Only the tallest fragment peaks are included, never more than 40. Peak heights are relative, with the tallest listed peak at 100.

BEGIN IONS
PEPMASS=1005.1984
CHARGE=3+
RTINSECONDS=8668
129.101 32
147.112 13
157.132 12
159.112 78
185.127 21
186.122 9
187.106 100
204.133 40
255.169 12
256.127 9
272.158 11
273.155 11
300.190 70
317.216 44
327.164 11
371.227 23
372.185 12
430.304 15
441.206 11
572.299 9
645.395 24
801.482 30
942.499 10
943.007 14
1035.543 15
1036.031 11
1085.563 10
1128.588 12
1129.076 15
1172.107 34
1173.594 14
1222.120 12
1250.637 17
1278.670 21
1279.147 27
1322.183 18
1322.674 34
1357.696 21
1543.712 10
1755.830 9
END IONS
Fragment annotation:
147.11 → y1 +K
204.13 → y2 +G
317.22 → y3 +I
159.11 → y3^2
430.30 → y4 +I
645.40 → y7 +SGA
801.48 → y9 +GV
942.50 → y19^2
1035.54 → y21^2 +AD
1128.59 → y23^2 +SV
1172.11 → y24^2 +S
1278.67 → y27^2 +GGV
1322.18 → y28^2 +S
1357.70 → y29^2 +A
187.11 → b2 +SV
300.19 → b3 +I
371.23 → b4 +A
572.30 → b7 +SGG
129.10 → y1-H2O
186.12 → y2-H2O
157.13 → int IA-CO
185.13 → int IA
272.16 → int IAS
943.01 → y19^2 isotope
1322.67 → y28^2 isotope
Top hit: SVIASGGVSSVADLEALARNEADGVSGAIIGK (prob. 0.90)
Modified residues: none | Chemical formula: C127H217N37O47 | Theoretical neutral mass: 3012.5728 Da | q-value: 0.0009 | Source protein: 1-(5-phosphoribosyl)-5-[(5-phosphoribosylamino)methylideneamino] imidazole-4-carboxamide isomerase (hisA, O35006) | Residues: 195-226 | Organism: Bacillus subtilis | Measured neutral mass: 3012.573 Da | Residues whose order the peaks leave open: S1-V2, S10-V11, A12-D13, L14-D23, G24-V25, S26-A28

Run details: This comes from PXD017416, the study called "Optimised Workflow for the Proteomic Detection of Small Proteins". The specimen is from Bacillus subtilis subsp. subtilis str. 168. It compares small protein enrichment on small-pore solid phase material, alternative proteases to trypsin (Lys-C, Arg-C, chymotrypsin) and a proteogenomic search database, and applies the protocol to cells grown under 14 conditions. enzyme=trypsin. The technique used to fragment the peptides was HCD.